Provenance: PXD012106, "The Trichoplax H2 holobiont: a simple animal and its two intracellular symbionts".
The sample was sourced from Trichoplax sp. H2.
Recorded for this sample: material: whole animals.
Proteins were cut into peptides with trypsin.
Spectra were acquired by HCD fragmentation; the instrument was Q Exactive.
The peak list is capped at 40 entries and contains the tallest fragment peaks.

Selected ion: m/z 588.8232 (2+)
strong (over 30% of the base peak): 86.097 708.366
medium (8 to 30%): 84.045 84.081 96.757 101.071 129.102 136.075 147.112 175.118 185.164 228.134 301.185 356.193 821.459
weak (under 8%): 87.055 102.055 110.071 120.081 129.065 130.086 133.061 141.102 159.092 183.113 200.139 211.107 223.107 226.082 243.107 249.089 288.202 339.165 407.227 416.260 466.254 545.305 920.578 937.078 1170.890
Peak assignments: 84.045 = Imm-E-18, 86.097 = Imm-L/I, 87.055 = Imm-N, 101.071 = Imm-Q, 102.055 = Imm-E, 136.075 = Imm-Y, 175.118 = y1, 200.139 = a2, 211.107 = b2-17, 228.134 = b2, 243.107 = internal NQ, 288.202 = y2, 339.165 = b3-17, 356.193 = b3, 416.260 = y3, 466.254 = y7-18(2+), 545.305 = y4, 708.366 = y5, 821.459 = y6
Possible peptides: {"INQLYEQIR": "99%"}
Chemical formula: C52H85N15O16; Error: +1.7 ppm; Bond coverage: 7 of 8; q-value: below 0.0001; Neutral mass: 1175.632 Da